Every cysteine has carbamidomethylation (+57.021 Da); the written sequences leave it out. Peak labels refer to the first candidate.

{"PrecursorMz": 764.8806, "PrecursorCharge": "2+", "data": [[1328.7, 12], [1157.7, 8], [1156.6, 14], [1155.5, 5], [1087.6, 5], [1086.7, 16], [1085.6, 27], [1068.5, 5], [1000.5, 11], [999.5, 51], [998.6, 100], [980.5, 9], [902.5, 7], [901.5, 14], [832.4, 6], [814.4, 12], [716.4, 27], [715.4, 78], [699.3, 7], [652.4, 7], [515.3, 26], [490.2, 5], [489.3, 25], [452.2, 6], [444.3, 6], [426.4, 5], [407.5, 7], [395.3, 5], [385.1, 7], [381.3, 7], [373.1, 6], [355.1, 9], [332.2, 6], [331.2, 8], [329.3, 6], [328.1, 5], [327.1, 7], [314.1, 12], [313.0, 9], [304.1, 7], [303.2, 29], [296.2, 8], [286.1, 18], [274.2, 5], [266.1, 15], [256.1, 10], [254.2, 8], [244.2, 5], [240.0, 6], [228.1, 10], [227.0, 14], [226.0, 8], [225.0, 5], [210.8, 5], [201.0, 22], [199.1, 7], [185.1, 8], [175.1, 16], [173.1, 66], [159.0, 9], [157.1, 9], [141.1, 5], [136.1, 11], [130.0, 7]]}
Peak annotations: 157.1 y1-H2O+, 173.1 a2+, 175.1 y1+, 201.0 b2+, 240.0 b3-H2O+, 286.1 y3-NH3+, 303.2 y3+, 355.1 b4-H2O+, 373.1 b4+, 385.1 y4-NH3+, 444.3 b5+, 489.3 y5+, 490.2 y5+ iso1, 715.4 y7+, 716.4 y7+ iso1, 814.4 b9+ or y8+, 901.5 y9+, 902.5 y9+ iso1, 980.5 y10-H2O+, 998.6 y10+, 999.5 y10+ iso1, 1068.5 y11-NH3+, 1085.6 y11+, 1086.7 y11+ iso1, 1156.6 y12+, 1157.7 y12+ iso1, 1328.7 y14+
Peptide call: SLGDASPSVPESVGAR (confidence 0.99)
Mods: none | Elemental formula: C63H105N19O25 | Theoretical neutral mass: 1527.7529 Da | Mass error: -4.1 ppm | Intensity explained: 67% | Cleavages seen: 9 of 15 | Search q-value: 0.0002 | Organism: Rattus norvegicus | Stretches of unproven order: S1-L2, G3-D4, S8-V9, P10-E11, S12-V13, G14-A15

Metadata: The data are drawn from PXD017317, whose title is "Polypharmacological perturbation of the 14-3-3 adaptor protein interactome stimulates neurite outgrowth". The sample was sourced from Rattus norvegicus. Peptides were generated by digestion with trypsin. MS/MS acquired on Orbitrap Fusion. Low-resolution MS/MS; allow 0.5 m/z on fragment masses.